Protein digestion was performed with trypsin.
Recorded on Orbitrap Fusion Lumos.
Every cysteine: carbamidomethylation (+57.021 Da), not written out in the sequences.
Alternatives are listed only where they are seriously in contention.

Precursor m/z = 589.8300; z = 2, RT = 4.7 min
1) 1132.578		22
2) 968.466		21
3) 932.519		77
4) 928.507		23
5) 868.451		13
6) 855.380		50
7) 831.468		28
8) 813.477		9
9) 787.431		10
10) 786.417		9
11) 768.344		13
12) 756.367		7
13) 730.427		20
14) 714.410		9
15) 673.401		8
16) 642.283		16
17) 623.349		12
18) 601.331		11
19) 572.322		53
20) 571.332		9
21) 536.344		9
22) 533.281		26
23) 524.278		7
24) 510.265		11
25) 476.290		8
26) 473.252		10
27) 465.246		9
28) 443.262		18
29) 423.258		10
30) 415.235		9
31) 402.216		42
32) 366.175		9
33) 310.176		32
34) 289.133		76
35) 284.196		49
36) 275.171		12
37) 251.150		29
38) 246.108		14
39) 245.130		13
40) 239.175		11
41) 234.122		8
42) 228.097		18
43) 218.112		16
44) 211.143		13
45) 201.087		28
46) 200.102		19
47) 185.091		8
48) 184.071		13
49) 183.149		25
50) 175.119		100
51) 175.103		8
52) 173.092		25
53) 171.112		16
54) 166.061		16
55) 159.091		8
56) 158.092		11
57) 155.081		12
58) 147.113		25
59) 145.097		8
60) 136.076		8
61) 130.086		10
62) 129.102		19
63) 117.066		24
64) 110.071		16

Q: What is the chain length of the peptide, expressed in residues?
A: 11 residues long.

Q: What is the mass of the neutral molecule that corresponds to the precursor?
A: It comes to 1177.645 Da, via (m/z − 1.00728) × 2.

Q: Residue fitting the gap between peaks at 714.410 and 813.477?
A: It works out to 99.067, which fits valine (V) (residue mass 99.068).

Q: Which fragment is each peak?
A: 147.113 = y1 +K, 275.171 = y2 +Q, 443.262 = y4 +PA, 601.331 = y6 +GT, 714.410 = y7 +I, 813.477 = y8 +V, 928.507 = y9 +D, 533.281 = y10++ +H, 251.150 = b2 +IH, 366.175 = b3 +D, 465.246 = b4 +V, 129.102 = y1-H2O, 130.086 = y1-NH3, 524.278 = y10-H2O++, 110.071 = H immonium

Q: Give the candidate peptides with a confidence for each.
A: IHDVIGTPAQK (prob. 99%)

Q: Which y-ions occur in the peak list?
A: y1, y2, y4, y6, y7, y8, y9 and y10.

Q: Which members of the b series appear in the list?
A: b2, b3 and b4.